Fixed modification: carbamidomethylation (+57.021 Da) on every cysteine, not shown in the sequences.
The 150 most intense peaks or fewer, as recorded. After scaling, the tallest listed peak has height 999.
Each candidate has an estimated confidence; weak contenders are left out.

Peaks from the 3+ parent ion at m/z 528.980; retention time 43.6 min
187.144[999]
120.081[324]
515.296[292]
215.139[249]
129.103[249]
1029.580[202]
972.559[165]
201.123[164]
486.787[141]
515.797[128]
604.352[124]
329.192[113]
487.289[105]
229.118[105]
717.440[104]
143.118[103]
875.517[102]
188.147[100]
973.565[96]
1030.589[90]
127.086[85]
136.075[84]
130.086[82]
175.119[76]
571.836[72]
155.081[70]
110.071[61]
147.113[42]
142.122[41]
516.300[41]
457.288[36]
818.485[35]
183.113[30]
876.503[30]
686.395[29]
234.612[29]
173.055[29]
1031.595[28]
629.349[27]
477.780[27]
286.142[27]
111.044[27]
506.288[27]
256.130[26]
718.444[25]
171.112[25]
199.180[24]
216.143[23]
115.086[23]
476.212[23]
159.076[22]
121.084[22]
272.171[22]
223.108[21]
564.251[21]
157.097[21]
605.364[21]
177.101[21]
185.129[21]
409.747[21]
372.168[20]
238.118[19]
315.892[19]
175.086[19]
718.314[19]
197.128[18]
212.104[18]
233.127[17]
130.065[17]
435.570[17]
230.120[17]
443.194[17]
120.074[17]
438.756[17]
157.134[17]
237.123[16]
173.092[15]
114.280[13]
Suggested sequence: TILDIGPGTLFKGPR
Confidence in the match: strong, 90%
Calculated monoisotopic mass: 1583.9035 Da | Share of listed intensity explained: 79% | From protein: Adhesion G protein-coupled receptor G3 (ADGRG3, Q86Y34) | Residues: 153-167 | Measured neutral mass: 1583.918 Da | Stretches of unproven order: T1-I2
Labelled peaks: 175.119 = y1 | 272.171 = y2 | 329.192 = y3 | 457.288 = y4 | 604.352 = y5 | 717.440 = y6 | 818.485 = y7 | 409.747 = y7^2 | 875.517 = y8 | 972.559 = y9 | 486.787 = y9^2 | 1029.580 = y10 | 515.296 = y10^2 | 571.836 = y11^2 | 629.349 = y12^2 | 215.139 = b2 | 477.780 = y9-18^2 | 506.288 = y10-18^2 | 197.128 = b2-18 | 187.144 = a2 | 127.086 = int GP-28 | 143.118 = int IG-28 | 155.081 = int GP | 159.076 = int GT | 171.112 = int IG | 201.123 = int LD-28 | 212.104 = int GPG | 229.118 = int LD | 238.118 = int PGT-18 | 256.130 = int PGT | 286.142 = int DIG | 120.081 = imm. F | 121.084 = imm. F+i | 188.147 = a2+i | 216.143 = b2+i | 230.120 = int LD+i | 487.289 = y9^2+i | 515.797 = y10^2+i | 516.300 = y10^2+2i | 718.444 = y6+i | 973.565 = y9+i | 1030.589 = y10+i | 1031.595 = y10+2i

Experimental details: Species of origin: Homo sapiens. Sample details: material: lung tissue; clinical group: lung squamous cell carcinoma tumor; method: label-free LC-MS/MS, Q Exactive, basic reversed-phase fractionation; fraction: bRPLC fraction 06. Note that fragmentation was by HCD.